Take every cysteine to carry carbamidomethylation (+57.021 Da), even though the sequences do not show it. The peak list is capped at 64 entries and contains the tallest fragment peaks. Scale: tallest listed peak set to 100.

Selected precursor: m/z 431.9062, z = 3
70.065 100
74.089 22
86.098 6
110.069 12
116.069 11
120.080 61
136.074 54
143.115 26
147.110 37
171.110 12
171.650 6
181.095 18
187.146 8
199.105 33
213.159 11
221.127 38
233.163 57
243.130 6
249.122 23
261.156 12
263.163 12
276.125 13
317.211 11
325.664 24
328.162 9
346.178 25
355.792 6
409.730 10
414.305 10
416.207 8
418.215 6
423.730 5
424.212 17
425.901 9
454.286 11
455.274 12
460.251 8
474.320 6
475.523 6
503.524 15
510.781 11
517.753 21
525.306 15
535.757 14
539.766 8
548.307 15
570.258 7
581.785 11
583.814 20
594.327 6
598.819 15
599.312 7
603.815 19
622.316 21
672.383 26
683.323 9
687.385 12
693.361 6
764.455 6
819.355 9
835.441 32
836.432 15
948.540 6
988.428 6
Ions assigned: 70.065 is imm(P), 86.098 is imm(L/I), 110.069 is imm(H), 120.080 is imm(F), 136.074 is imm(Y), 147.110 is y1, 171.110 is a2, 181.095 is b2-18, 199.105 is b2, 221.127 is internal-TF-28, 233.163 is internal-FI-28, 249.122 is internal-TF, 261.156 is internal-FI, 263.163 is y5^2, 317.211 is y3, 328.162 is b3-18, 346.178 is b3, 425.901 is prec-18^3, 454.286 is y4, 517.753 is b9^2, 525.306 is y5, 548.307 is y9^2, 594.327 is a5, 598.819 is y10^2, 622.316 is b5, 672.383 is y6, 835.441 is y7, 948.540 is y8
Interpretation: PTFIYFAHGLK
Probability: 0.99
Mods: none; Formula: C65H92N14O14; Share of listed intensity explained: 64%; Cleavages seen: 10 of 10; Termini: one end was not made by the enzyme

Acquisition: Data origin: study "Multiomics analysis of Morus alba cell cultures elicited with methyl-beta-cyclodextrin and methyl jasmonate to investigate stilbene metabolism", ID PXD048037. Sample: Morus alba. Experimental condition: material: suspension culture cells; extract: total protein, phenol extraction, tryptic digest; time: 24 h. Cleavage enzyme: trypsin. How were the spectra acquired? On 6550 iFunnel Q-TOF LC/MS, using CID.